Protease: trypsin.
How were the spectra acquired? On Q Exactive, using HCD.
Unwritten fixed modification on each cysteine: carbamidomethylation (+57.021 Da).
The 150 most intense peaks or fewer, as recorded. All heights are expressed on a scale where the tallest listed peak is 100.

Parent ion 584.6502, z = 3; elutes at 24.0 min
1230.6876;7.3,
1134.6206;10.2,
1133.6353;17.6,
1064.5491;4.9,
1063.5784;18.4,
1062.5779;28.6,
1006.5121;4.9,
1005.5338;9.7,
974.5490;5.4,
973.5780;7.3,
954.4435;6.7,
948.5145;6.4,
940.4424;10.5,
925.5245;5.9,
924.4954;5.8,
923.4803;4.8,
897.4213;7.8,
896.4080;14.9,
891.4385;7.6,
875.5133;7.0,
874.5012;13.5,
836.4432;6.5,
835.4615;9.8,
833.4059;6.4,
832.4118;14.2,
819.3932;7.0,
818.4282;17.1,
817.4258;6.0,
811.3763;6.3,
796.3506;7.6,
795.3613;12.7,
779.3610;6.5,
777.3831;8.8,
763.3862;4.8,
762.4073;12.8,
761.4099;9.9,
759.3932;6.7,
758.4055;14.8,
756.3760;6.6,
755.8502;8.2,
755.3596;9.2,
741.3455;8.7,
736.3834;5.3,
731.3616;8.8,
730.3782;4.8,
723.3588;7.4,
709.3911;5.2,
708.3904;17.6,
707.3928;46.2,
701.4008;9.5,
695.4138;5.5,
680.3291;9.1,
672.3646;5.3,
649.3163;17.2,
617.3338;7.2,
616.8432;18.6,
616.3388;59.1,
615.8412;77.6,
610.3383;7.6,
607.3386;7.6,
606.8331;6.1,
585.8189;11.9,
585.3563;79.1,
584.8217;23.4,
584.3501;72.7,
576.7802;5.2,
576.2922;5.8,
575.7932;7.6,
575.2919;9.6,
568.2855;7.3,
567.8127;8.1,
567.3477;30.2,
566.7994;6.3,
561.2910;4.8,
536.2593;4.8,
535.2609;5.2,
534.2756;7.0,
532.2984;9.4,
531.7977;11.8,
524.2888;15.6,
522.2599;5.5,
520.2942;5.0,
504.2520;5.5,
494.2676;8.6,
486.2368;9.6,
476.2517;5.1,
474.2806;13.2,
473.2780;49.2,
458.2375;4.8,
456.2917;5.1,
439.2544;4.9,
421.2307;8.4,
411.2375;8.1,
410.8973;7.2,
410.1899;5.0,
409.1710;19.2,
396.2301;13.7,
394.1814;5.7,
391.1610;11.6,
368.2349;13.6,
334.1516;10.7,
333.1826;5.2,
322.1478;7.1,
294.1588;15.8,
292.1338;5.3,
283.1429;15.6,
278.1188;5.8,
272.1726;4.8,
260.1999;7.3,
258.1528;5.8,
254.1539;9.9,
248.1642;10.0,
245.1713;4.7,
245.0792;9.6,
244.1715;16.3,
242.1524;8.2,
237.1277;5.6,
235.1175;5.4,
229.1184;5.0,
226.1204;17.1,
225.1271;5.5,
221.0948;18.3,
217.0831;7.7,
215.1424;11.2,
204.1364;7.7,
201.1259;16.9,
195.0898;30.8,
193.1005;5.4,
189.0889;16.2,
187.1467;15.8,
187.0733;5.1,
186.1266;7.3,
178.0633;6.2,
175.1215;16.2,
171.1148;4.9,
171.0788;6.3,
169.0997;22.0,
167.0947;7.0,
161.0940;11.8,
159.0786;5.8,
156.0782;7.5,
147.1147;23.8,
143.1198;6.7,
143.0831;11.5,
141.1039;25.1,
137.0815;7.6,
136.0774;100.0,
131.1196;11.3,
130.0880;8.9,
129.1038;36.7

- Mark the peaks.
  y1 at 147.1147 | y2 at 248.1642 | y4 at 473.2780 | y5 at 610.3383 | y6 at 707.3928 | y7 at 835.4615 | y10 at 1062.5779 | y10²⁺ at 531.7977 | y11 at 1133.6353 | y12 at 1230.6876 | y12²⁺ at 615.8412 | b2 at 189.0889 | b4 at 409.1710 | b5 at 522.2599 | y1-H2O at 129.1038 | y1-NH3 at 130.0880 | y7-NH3 at 818.4282 | y12-H2O²⁺ at 606.8331 | b2-H2O at 171.0788 | b4-H2O at 391.1610 | b5-H2O at 504.2520 | a2 at 161.0940 | a5 at 494.2676 | int(PAG) at 226.1204 | int(PAGG) at 283.1429 | int(GIQP) at 396.2301 | int(PAGGIQ) at 524.2888 | Imm-Y at 136.0774 | Imm-Y iso1 at 137.0815 | y4 iso1 at 474.2806 | y10²⁺ iso1 at 532.2984 | y12-H2O²⁺ iso1 at 607.3386 | y12²⁺ iso1 at 616.3388 | y12²⁺ iso2 at 616.8432 | y6 iso1 at 708.3904 | y6 iso2 at 709.3911 | y10 iso1 at 1063.5784

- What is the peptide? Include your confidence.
  STYGLPAGGIQPHPQTK
ID confidence: 0.99
Lower-ranked matches: n/a

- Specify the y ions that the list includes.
  y1, y2, y4, y5, y6, y7, y10, y11 and y12.